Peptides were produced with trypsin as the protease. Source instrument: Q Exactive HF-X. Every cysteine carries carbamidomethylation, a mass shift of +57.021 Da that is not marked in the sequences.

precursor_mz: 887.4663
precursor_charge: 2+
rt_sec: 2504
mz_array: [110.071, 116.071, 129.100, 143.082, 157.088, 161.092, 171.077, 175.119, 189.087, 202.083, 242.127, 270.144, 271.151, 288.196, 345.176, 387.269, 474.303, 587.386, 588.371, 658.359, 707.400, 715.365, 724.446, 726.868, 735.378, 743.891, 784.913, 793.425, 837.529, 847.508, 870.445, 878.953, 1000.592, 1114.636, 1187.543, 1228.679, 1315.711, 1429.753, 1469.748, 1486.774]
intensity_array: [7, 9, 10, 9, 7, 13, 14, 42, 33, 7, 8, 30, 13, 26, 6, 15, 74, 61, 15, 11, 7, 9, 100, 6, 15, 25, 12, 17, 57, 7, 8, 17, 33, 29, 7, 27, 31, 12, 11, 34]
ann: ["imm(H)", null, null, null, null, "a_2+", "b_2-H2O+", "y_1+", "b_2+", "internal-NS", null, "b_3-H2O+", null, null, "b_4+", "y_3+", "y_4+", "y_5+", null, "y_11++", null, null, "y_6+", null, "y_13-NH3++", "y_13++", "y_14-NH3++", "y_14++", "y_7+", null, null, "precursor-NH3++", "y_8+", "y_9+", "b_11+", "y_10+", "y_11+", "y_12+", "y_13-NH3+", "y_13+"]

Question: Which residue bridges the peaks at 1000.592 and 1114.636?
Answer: Gap 114.044: asparagine (N), residue mass 114.043.

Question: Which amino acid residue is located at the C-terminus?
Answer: R = arginine.

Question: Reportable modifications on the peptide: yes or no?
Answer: No modification to report.

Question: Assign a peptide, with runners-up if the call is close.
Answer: STVGNSNNYLHLSVLR
Probability correct: 99%